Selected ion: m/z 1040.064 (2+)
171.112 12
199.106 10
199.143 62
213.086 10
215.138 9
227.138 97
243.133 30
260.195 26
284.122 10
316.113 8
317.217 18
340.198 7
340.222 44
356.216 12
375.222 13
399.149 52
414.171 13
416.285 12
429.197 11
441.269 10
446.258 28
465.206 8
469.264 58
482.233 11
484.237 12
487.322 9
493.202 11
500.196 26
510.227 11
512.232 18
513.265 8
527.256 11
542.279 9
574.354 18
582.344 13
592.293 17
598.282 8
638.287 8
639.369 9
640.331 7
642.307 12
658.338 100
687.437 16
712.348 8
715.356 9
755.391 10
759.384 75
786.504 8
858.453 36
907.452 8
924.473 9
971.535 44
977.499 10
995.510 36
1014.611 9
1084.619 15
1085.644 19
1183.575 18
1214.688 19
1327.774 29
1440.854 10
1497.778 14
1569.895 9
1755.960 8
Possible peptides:
1. (+26.02)-SLLELGGNNAIIVTPDADIK (0.90)
Modified residues: an acetaldehyde adduct on the N-terminus
Theoretical neutral mass: 2078.1259 Da
Intensity explained: 68%
Protein match: aldehyde dehydrogenase (NAD(+)) (Fjoh_1225, A5FKL2)
Position in protein: 266-285
Species: Flavobacterium johnsoniae
Precursor neutral mass: 2078.113 Da
What each peak is: int LG (171.112); int TP (199.106); a2 (199.143); int PD (213.086); int LE-CO (215.138); b2 (227.138); int LE (243.133); y2 (260.195); int PDA (284.122); b3 (340.222); int LLE (356.216); y3 (375.222); int PDAD (399.149); a4 (441.269); y4 (446.258); b4 (469.264); int PDADI (512.232); b5 (582.344); b6 (639.369); y6-H2O (640.331); y6 (658.338); y7 (759.384); y8 (858.453); b9-NH3 (907.452); b9 (924.473); y9 (971.535); b10-H2O (977.499); b10 (995.510); y10 (1084.619); y15 (1497.778)

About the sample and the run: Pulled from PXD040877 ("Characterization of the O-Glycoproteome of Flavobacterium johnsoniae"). Sample: Flavobacterium johnsoniae UW101. Experimental condition: strain: UW101; material: soluble fraction; extract: SDS-PAGE gel bands, trypsin digest. For digestion, trypsin was used. MS instrument: Orbitrap Fusion Lumos.